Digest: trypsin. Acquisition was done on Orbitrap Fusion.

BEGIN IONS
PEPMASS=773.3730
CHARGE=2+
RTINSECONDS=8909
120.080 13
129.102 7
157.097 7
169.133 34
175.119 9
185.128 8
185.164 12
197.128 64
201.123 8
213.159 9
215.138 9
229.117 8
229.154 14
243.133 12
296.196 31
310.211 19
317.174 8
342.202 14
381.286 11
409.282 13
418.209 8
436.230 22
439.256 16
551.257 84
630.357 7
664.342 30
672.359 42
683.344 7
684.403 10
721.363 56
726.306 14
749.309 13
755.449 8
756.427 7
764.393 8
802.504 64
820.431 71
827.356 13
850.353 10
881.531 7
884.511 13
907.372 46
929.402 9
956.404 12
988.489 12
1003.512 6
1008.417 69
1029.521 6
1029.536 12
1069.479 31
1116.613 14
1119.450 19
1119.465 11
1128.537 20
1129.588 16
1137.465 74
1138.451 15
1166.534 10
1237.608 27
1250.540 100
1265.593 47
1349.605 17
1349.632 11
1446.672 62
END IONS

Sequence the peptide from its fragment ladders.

Precursor (2+) at m/z 773.3730: neutral mass 1544.731 Da.

Start at 19.018 (water plus a proton) and follow the y series from the C-terminus:
y 418.209: +399.191 = a stretch of undetermined residues
y 749.309: +331.100 = a stretch of undetermined residues
y 850.353: +101.044 = T
y 907.372: +57.019 = G
y 1008.417: +101.045 = T
y 1137.465: +129.048 = E
y 1250.540: +113.075 = L/I
y 1349.605: +99.065 = V
y 1446.672: +97.067 = P
Last y -> MH+ (whole peptide): 99.07 = V

b series from the N-terminal end, starting value H+ (1.007):
b2 197.128: +196.121 = a mass that would fit P + V
b3 296.196: +99.068 = V
b4 409.282: +113.086 = L/I
b 1128.537: +719.255 = a stretch of undetermined residues
b 1265.593: +137.056 = H
Remainder from the last b ion to MH+ minus water: 262.14 = a mass that would fit V + Y

Putting the steps together: VPVLETGT<gap 331.100>H<gap 262.14>. This is not a full sequence. I and L are not distinguished.

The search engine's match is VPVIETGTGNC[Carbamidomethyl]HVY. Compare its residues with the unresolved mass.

The gap of 331.100 is GNC[Carbamidomethyl], calculated 331.095.
The gap of 262.14 is VY, calculated 262.132.
The whole peptide comes to 1544.729 Da, against 1544.731 measured.

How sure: near certain
Peak assignments:
y3	418.209
y6	749.309
y7	850.353
y8	907.372
y9	1008.417
y10	1137.465
y11	1250.540
y12	1349.605
y13	1446.672
b2	197.128
b3	296.196
b4	409.282
b11	1128.537
b12	1265.593
y10-H2O	1119.450
a2	169.133
a4	381.286
a12	1237.608
internal VI-CO	185.164
internal VI	213.159
internal IE-CO	215.138
internal IE	243.133
internal PVI	310.211
internal VIE	342.202
internal PVIE	439.256